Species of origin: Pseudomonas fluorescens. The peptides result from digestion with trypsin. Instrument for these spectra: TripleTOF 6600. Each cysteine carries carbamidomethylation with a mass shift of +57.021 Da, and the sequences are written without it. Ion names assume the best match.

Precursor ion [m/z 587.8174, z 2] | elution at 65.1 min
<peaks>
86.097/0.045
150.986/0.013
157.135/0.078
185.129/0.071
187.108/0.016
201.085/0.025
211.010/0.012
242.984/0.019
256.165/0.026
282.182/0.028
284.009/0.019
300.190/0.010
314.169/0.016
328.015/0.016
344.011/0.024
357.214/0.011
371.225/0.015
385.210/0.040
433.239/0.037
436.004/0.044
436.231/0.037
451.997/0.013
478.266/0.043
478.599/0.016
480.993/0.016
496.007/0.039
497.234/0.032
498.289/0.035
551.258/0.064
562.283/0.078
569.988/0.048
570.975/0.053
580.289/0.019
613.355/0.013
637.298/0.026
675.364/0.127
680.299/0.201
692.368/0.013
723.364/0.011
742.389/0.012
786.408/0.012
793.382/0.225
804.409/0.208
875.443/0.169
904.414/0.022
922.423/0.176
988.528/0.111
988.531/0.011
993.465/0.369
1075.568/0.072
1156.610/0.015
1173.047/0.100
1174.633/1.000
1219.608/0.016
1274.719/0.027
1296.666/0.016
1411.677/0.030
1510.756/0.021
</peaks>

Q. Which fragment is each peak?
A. 433.24 -> y(4) | 562.28 -> y(5) +E | 675.36 -> y(6) +L | 804.41 -> y(7) +E | 875.44 -> y(8) +A | 988.53 -> y(9) +L | 1075.57 -> y(10) +S | 187.11 -> b(2) +VS | 300.19 -> b(3) +L | 371.23 -> b(4) +A | 613.36 -> b(6) +EL | 742.39 -> b(7) +E | 786.41 -> y(7)-H2O | 282.18 -> b(3)-H2O | 1174.63 -> parent | 314.17 -> internal LAE | 86.10 -> imm(L/I)

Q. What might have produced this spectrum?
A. {"VSLAELESQAK": 0.99}